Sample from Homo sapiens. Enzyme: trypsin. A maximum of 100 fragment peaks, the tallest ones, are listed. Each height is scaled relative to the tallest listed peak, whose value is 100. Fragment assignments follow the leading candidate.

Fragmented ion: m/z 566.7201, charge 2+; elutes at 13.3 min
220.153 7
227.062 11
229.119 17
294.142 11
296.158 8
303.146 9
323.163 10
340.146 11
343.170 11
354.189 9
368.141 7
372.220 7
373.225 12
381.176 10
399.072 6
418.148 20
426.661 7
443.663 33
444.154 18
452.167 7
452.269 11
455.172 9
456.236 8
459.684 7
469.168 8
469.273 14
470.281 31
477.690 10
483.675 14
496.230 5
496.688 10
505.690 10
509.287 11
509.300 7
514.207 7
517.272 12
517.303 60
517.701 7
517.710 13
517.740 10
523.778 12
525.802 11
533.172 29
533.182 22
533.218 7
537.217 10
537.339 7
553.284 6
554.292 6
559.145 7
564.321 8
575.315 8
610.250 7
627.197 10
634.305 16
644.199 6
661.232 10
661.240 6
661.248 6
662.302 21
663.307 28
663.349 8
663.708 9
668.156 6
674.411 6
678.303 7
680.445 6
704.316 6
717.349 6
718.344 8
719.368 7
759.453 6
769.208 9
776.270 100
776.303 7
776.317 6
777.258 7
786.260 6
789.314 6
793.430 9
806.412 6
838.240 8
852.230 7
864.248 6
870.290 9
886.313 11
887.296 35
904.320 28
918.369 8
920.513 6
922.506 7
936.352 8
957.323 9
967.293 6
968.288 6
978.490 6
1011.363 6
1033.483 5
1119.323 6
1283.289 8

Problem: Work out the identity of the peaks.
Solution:
* 229.119 = b2
* 340.146 = b3-NH3
* 418.148 = y2
* 443.663 = y6-H2O 2+
* 444.154 = y6-NH3 2+
* 455.172 = b4-NH3
* 517.740 = prec-H3PO4 2+
* 533.172 = y3
* 644.199 = y4-NH3
* 661.232 = y4
* 776.270 = y5
* 886.313 = y6-H2O
* 887.296 = y6-NH3
* 904.320 = y6

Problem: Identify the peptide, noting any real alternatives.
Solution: DLQDQDY(+79.97)R
Estimated confidence: 99%